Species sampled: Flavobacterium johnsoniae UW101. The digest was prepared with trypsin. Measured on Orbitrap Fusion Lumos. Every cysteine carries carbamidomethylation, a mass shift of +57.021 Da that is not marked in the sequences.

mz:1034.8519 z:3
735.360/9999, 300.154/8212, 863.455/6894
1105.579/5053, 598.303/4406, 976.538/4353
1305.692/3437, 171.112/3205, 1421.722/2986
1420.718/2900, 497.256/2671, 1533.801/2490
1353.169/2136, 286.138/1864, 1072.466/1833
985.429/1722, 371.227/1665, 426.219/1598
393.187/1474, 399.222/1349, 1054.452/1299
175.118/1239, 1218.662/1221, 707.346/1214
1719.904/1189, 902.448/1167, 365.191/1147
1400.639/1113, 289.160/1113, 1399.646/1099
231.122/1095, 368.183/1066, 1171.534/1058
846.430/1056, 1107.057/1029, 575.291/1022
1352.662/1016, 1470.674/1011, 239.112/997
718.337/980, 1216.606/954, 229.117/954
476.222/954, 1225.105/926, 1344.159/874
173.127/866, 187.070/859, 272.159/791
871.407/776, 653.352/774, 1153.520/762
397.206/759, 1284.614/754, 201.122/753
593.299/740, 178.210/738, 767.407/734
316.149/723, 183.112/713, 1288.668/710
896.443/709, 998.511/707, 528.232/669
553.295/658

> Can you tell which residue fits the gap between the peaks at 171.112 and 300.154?
The peaks are 129.042 apart, matching glutamate (E) with residue mass 129.043.

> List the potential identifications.
IGEVPGTHTVNYDSVIDSIEIKHTAHNR
Confidence: 99%

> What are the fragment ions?
171.112	b2
173.127	internal TV-CO
175.118	y1
183.112	internal TV-H2O
187.070	internal GE
201.122	internal TV
229.117	internal EV
239.112	internal TH
272.159	a3
286.138	internal GEV
289.160	y2
300.154	b3
316.149	internal IDS
368.183	y6++
371.227	a4
393.187	internal PGTH
399.222	b4
426.219	y3
497.256	y4
553.295	b6
593.299	internal PGTHTV
598.303	y5
653.352	y11++
718.337	y6-NH3
735.360	y6
767.407	y13++
846.430	y7-NH3
863.455	y7
976.538	y8
1218.662	y10
1225.105	y21++
1288.668	y11-NH3
1305.692	y11
1344.159	y24-NH3++
1352.662	y24++
1353.169	y24++ isotope
1420.718	y12
1421.722	y12 isotope
1470.674	b14
1533.801	y13
1719.904	y15

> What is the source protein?
4-hydroxy-tetrahydrodipicolinate reductase (dapB, A5FNI0), residues 176 to 203.

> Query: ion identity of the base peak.
For m/z 735.360, the assignment is y6: the last 6 residues (HTAHNR), charge 1+.

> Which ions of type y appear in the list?
y1, y2, y3, y4, y5, y6, y7, y8, y10, y11, y12, y13, y15, y21 and y24.

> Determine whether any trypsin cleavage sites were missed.
missed=1; after K22.